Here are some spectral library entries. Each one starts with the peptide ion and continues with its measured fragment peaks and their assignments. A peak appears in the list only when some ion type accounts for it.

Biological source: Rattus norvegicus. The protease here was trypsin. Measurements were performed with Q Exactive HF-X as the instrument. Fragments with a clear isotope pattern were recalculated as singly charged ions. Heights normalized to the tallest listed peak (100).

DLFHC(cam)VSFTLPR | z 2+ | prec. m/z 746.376
110.0718, 99 immonium H
120.0812, 54 immonium F
175.1196, 13 y1
201.1236, 28 a2
229.1180, 18 b2
255.1450, 14 y2-NH3
257.1409, 11 internal-FH-CO
272.1721, 17 y2
285.1345, 21 internal-FH
485.2535, 8 a4
486.3095, 6 y4
513.2477, 9 b4
632.3157, 5 y10 2+
633.3755, 8 y5
673.2767, 7 b5
720.4048, 35 y6
819.4736, 41 y7
979.5022, 100 y8
1116.5660, 52 y9
Reliability: 0.98

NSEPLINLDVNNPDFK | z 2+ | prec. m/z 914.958
102.0555, 18 immonium E
120.0814, 11 immonium F
129.1024, 100 y1-H2O
130.0861, 6 y1-NH3
147.1133, 11 y1
184.0717, 5 b2-H2O
185.0569, 7 b2-NH3
202.0827, 28 b2
294.1797, 18 y2
313.1148, 9 b3-H2O
331.1247, 14 b3
506.2580, 28 y4
734.3369, 10 y6
833.4168, 11 y7
948.4500, 8 y8
1175.5770, 22 y10
1498.7871, 11 y13
Reliability: 0.99

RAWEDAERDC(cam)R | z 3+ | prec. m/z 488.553
102.0555, 24 immonium E
112.0875, 21 immonium R-NH3
157.1080, 9 y1-H2O
158.0915, 10 y1-NH3
175.1191, 38 y1
303.6409, 8 y4 2+
335.1492, 100 y2
414.2242, 9 b3
450.1793, 10 y3
472.2112, 18 internal-DAER
482.8768, 10 precursor-NH3 3+
543.2670, 18 b4
589.2507, 10 y4-NH3
641.2676, 12 b5-NH3
658.2924, 55 b5
718.2911, 9 y5-NH3
806.3568, 51 y6
1129.4989, 36 b9
1307.5453, 23 y10
Reliability: 0.99